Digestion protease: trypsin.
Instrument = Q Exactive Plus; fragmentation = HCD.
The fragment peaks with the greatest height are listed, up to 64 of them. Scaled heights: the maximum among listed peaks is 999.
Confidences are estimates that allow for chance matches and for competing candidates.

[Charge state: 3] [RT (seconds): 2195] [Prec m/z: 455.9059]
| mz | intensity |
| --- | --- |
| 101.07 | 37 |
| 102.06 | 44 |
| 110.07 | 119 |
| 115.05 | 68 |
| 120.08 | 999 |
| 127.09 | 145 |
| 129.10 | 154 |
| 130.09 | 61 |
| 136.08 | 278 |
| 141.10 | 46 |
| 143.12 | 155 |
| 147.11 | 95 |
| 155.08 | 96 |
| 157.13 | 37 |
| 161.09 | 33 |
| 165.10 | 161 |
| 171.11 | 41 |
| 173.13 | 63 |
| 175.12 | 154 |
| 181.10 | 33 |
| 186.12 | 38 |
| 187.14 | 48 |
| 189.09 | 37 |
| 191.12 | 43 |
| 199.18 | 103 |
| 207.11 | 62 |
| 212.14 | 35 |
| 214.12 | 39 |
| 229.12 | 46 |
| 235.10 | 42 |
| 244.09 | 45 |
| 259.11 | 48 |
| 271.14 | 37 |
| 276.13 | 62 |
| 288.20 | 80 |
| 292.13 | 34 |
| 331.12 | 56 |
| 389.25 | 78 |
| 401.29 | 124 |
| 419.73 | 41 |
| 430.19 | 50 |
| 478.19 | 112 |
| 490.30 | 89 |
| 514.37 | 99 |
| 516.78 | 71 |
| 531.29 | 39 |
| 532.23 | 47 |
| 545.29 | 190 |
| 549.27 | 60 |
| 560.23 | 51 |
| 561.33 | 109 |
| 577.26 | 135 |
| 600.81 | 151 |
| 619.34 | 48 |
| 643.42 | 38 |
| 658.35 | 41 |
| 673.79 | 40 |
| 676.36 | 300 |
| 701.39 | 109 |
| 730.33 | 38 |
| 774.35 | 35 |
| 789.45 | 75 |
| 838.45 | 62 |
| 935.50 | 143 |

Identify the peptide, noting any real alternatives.
FSENVLDATK[GG]K
Posterior probability: 0.99

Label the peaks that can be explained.
| m/z | ion |
|---|---|
| 147.11 | y1 +K |
| 389.25 | y2 +K[GG] |
| 490.30 | y3 +T |
| 561.33 | y4 +A |
| 676.36 | y5 +D |
| 789.45 | y6 +L |
| 235.10 | b2 +FS |
| 478.19 | b4 +EN |
| 577.26 | b5 +V |
| 129.10 | y1-H2O |
| 130.09 | y1-NH3 |
| 658.35 | y5-H2O |
| 600.81 | y10-H2O++ |
| 560.23 | b5-NH3 |
| 207.11 | a2 |
| 549.27 | a5 |
| 331.12 | internal SEN |
| 430.19 | internal SENV |
| 102.06 | immonium E |
| 120.08 | immonium F |

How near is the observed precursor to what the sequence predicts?
Theoretical m/z = 455.9051, thus error = +1.7 ppm.

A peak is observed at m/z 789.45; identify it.
The annotation at m/z 789.45 is y6, which stands for the last 6 residues (LDATKK), charge 1+.

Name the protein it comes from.
Probable cytosolic oligopeptidase A (CYOP, Q949P2), residues 172 to 182 (not unique: other genes encoding it, 5).

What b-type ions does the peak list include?
b2, b4 and b5.